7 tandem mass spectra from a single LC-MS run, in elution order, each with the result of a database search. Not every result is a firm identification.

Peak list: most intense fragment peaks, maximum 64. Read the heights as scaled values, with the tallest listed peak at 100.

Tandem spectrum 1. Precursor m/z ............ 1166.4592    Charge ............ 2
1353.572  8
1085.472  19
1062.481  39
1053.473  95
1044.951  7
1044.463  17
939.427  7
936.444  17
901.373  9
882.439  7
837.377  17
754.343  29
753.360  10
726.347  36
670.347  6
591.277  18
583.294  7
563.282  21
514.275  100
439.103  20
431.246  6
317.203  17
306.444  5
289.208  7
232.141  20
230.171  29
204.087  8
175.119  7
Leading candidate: (tmt)-SNC(cam)YM(ox)VC(cam)AGESM(ox)S(ph)PGQGR
Chance of being right: 0.95
Monoisotopic mass: 2330.8992 Da; Protein's organism: Mus musculus; Residues whose order the peaks leave open: V6-S13, P14-Q16
Fragment assignments: 175.119 = y1, 230.171 = cleaved tag, 232.141 = y2, 289.208 = a1, 317.203 = b1, 431.246 = b2, 514.275 = y5, 563.282 = a3, 583.294 = y6-H3PO4, 591.277 = b3, 726.347 = a4, 754.343 = b4, 837.377 = b5-CH4SO, 901.373 = b5, 936.444 = b6-CH4SO, 1353.572 = b10-CH4SO

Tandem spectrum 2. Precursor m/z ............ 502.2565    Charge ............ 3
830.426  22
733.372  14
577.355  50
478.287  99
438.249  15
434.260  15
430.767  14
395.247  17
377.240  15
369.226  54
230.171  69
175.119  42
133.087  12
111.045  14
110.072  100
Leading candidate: (tmt)-FTVPASHS(ph)PPR
Chance of being right: 0.95
Runners-up: (tmt)-FTVPAS(ph)HSPPR (0.05)
Too few site-determining ions to place the modification firmly.
Monoisotopic mass: 1503.7438 Da; Protein's organism: Mus musculus; Residues whose order the peaks leave open: P4-S8
Fragment assignments (top candidate): 110.072 = immonium H, 175.119 = y1, 230.171 = cleaved tag, 369.226 = y3, 377.240 = b1, 438.249 = y4-H3PO4, 478.287 = b2, 577.355 = b3, 733.372 = y7-H3PO4, 830.426 = y8-H3PO4

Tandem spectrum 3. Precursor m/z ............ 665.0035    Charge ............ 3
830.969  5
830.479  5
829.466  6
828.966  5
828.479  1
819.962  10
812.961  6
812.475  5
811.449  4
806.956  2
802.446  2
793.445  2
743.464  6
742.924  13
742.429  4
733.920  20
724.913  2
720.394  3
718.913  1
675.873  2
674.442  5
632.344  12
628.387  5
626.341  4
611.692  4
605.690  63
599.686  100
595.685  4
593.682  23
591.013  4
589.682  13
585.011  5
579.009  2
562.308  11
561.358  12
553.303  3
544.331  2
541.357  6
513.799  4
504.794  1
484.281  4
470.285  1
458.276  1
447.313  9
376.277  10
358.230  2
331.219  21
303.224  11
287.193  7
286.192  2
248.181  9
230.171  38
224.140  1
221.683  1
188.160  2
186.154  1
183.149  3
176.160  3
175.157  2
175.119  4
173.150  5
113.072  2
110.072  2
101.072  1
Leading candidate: (tmt)-TPLSNS(ph)RSS(ph)LNAK(tmt)
Chance of being right: 0.45
Runners-up: (tmt)-TPLSNSRS(ph)S(ph)LNAK(tmt) (0.35); (tmt)-TPLSNS(ph)RS(ph)SLNAK(tmt) (0.15)
Too few site-determining ions to place the modification firmly.
Protein's organism: Mus musculus
Fragment assignments (top candidate): 230.171 = cleaved tag, 303.224 = a1, 331.219 = b1, 376.277 = y1, 447.313 = y2, 484.281 = b7-H3PO4^2+, 541.357 = b3, 544.331 = y3-NH3, 561.358 = y3, 628.387 = b4, 632.344 = parent-H3PO4^3+, 674.442 = y4, 742.429 = b5, 743.464 = y5-H3PO4, 811.449 = b6-H3PO4

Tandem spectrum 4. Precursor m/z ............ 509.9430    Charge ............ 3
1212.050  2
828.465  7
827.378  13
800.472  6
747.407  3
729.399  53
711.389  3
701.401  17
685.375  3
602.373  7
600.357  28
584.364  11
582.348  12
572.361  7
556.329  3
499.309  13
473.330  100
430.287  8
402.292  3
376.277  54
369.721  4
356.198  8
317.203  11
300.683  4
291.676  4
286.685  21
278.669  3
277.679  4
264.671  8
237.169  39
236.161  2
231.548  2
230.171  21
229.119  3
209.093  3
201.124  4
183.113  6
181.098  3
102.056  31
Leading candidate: (tmt)-SLS(ph)TEVEPK(tmt)
Chance of being right: 0.85
Runners-up: (tmt)-SLST(ph)EVEPK(tmt) (0.15)
Too few site-determining ions to place the modification firmly.
Monoisotopic mass: 1526.7999 Da; Protein's organism: Mus musculus; Residues whose order the peaks leave open: S3-E5
Fragment assignments (top candidate): 102.056 = immonium E, 201.124 = internal EV-CO, 229.119 = internal EV, 230.171 = cleaved tag, 237.169 = y2^2+, 317.203 = b1, 376.277 = y1, 402.292 = a2, 430.287 = b2, 473.330 = y2, 499.309 = b3-H3PO4, 584.364 = y3-H2O, 600.357 = b4-H3PO4, 602.373 = y3, 729.399 = b5-H3PO4, 827.378 = b5, 828.465 = b6-H3PO4

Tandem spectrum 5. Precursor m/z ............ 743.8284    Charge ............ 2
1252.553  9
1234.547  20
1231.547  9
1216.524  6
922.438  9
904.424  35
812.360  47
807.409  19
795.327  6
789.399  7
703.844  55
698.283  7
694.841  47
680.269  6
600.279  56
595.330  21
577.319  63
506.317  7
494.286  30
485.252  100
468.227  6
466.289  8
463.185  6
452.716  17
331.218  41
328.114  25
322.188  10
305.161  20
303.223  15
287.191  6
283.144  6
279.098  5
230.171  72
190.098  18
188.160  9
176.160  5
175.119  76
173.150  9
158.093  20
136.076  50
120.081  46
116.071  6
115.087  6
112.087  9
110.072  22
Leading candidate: (tmt)-TYT(ph)PDDYFR
Chance of being right: 0.99
Monoisotopic mass: 1485.6380 Da; Protein's organism: Mus musculus; Residues whose order the peaks leave open: P4-D5
Fragment assignments: 112.087 = immonium R-NH3, 120.081 = immonium F, 136.076 = immonium Y, 158.093 = y1-NH3, 175.119 = y1, 230.171 = cleaved tag, 279.098 = internal DY, 303.223 = a1, 305.161 = y2-NH3, 322.188 = y2, 328.114 = internal PDD, 331.218 = b1, 466.289 = a2, 468.227 = y3-NH3, 485.252 = y3, 494.286 = b2, 577.319 = b3-H3PO4, 600.279 = y4, 694.841 = parent-H3PO4^2+, 698.283 = y5-NH3, 789.399 = b5-H3PO4, 795.327 = y6-NH3, 812.360 = y6, 904.424 = b6-H3PO4

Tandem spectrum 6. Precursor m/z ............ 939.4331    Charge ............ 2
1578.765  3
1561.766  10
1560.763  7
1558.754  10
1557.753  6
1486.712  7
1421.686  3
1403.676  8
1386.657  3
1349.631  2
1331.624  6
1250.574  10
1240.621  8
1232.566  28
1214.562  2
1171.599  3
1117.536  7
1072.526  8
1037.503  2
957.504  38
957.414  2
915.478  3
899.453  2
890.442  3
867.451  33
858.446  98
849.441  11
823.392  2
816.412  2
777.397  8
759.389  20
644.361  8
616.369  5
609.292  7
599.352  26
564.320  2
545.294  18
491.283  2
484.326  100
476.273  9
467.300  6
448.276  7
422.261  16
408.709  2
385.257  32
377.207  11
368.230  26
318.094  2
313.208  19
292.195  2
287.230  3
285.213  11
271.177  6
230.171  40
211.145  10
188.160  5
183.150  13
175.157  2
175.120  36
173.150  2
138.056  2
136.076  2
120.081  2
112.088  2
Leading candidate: (tmt)-M(ox)YS(ph)VDGVSDDVPIR
Chance of being right: 0.99
Monoisotopic mass: 1876.8481 Da; Protein's organism: Mus musculus; Residues whose order the peaks leave open: Y2-S3, G6-D9, P12-I13
Fragment assignments: 112.088 = immonium R-NH3, 136.076 = immonium Y, 175.120 = y1, 183.150 = internal PI-CO, 211.145 = internal PI, 230.171 = cleaved tag, 271.177 = y2-NH3, 318.094 = internal SDD, 368.230 = y3-NH3, 377.207 = b1, 385.257 = y3, 467.300 = y4-NH3, 476.273 = b2-CH4SO, 484.326 = y4, 599.352 = y5, 609.292 = b3-H3PO4, 823.392 = b5-H3PO4, 890.442 = parent-H3PO4^2+, 957.504 = y9, 1072.526 = y10, 1171.599 = y11, 1240.621 = y12-H3PO4, 1403.676 = y13-H3PO4

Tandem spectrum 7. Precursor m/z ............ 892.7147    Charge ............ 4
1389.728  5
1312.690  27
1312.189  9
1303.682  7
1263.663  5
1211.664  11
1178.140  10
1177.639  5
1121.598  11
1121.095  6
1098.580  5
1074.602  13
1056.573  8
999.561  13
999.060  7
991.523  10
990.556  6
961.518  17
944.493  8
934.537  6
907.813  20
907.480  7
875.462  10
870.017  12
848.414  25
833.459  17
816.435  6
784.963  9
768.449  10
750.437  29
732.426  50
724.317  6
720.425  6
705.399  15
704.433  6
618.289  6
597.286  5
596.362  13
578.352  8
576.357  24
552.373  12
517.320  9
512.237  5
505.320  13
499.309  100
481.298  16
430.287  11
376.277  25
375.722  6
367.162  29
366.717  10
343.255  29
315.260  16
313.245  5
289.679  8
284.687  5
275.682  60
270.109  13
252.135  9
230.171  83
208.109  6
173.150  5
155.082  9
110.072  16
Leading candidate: (tmt)-ISS(ph)PPGPPGDLEDEEGLK(tmt)HLQQEAEK(tmt)
Chance of being right: 0.98
Monoisotopic mass: 3566.8114 Da; Protein's organism: Mus musculus; Residues whose order the peaks leave open: P4-G6, G9-D10, G16-L17
Fragment assignments: 110.072 = immonium H, 155.082 = internal PG, 230.171 = cleaved tag, 252.135 = internal PPG, 270.109 = internal PGD, 315.260 = a1, 343.255 = b1, 367.162 = internal PPGD, 376.277 = y1, 430.287 = b2, 499.309 = b3-H3PO4, 505.320 = y2, 512.237 = internal PGDLE, 576.357 = y3, 596.362 = b4-H3PO4, 597.286 = b3, 705.399 = y4, 750.437 = b6-H3PO4, 784.963 = y9^2+, 816.435 = y5-NH3, 833.459 = y5, 848.414 = b6, 870.017 = y11^2+, 907.480 = y20^3+, 907.813 = y20^3+ M+1, 934.537 = y12^2+, 944.493 = y6-NH3, 961.518 = y6, 999.060 = y13^2+, 999.561 = y13^2+ M+1, 1056.573 = y14^2+, 1074.602 = y7, 1121.095 = y15^2+, 1121.598 = y15^2+ M+1, 1177.639 = y16^2+, 1178.140 = y16^2+ M+1, 1211.664 = y8, 1263.663 = y18^2+, 1303.682 = y19-NH3^2+, 1312.189 = y19^2+, 1312.690 = y19^2+ M+1

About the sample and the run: Sample organism: Mus musculus. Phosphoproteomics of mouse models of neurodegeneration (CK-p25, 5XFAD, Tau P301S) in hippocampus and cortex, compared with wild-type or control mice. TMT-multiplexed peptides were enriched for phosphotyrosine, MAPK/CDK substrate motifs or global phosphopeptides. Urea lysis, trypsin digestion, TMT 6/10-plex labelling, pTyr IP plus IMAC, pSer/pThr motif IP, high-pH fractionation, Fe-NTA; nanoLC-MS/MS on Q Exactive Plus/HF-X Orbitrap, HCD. Experimental condition: method: TMT labelled, phosphopeptide enrichment, LC-MS/MS. Proteolytic enzyme: trypsin. Acquired with HCD fragmentation.